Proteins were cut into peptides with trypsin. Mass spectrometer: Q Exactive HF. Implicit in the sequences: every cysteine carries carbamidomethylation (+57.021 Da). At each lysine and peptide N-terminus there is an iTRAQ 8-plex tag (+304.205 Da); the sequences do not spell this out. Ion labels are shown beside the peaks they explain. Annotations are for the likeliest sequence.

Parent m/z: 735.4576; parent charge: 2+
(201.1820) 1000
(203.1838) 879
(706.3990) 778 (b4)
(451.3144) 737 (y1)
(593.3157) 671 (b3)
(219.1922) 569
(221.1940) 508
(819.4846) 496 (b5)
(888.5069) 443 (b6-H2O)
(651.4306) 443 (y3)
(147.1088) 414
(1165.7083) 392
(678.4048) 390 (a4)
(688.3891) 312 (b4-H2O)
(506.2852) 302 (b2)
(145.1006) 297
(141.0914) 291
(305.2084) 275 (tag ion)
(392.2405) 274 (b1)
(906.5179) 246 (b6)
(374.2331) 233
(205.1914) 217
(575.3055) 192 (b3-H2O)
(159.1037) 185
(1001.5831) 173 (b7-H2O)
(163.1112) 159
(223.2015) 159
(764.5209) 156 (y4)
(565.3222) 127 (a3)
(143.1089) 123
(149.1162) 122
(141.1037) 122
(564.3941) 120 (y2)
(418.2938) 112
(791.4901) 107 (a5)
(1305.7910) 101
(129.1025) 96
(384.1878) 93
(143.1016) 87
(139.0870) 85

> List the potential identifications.
SNSLISIK
Certainty: 99%

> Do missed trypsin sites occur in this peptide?
It has none.

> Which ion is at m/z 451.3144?
The identity of the m/z 451.3144 peak is y1: the last residue (K), charge 1+.